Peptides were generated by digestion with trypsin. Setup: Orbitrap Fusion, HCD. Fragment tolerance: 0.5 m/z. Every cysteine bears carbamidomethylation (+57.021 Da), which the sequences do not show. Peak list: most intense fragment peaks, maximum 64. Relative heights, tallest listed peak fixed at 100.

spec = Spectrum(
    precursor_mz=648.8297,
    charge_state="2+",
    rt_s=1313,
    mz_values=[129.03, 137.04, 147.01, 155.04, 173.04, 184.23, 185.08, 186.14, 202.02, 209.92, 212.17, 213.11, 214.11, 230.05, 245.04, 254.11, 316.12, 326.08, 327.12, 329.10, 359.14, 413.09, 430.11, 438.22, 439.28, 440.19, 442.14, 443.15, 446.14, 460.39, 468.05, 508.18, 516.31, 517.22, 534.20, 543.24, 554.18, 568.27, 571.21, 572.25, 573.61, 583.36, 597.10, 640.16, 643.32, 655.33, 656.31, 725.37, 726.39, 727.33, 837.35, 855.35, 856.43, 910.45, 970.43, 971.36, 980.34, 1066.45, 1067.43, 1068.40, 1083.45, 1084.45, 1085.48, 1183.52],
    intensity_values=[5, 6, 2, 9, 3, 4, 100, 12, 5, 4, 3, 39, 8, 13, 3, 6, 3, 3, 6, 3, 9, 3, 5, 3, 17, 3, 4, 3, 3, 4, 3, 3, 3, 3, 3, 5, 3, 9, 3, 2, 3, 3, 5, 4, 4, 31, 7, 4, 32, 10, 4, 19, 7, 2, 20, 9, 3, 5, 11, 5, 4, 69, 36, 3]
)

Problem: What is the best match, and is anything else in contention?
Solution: LVNDEASEGQVK(+8) (confidence 0.99)

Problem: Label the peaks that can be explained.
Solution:
| m/z | ion |
|---|---|
| 137.04 | y1-H2O |
| 155.04 | y1 |
| 185.08 | a2 |
| 213.11 | b2 |
| 254.11 | y2 |
| 327.12 | b3 |
| 439.28 | y4 |
| 440.19 | y4 isotope |
| 442.14 | b4 |
| 543.24 | a5 |
| 554.18 | b5-NH3 |
| 568.27 | y5 |
| 571.21 | b5 |
| 655.33 | y6 |
| 656.31 | y6 isotope |
| 726.39 | y7 |
| 727.33 | y7 isotope |
| 837.35 | y8-H2O |
| 855.35 | y8 |
| 856.43 | y8 isotope |
| 970.43 | y9 |
| 971.36 | y9 isotope |
| 1066.45 | y10-H2O |
| 1067.43 | y10-NH3 |
| 1068.40 | y10-NH3 isotope |
| 1084.45 | y10 |
| 1085.48 | y10 isotope |
| 1183.52 | y11 |

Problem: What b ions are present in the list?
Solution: b2, b3, b4 and b5.

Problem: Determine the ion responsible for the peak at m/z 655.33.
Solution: Identity of m/z 655.33: y6 - the last 6 residues (SEGQVK), charge 1+.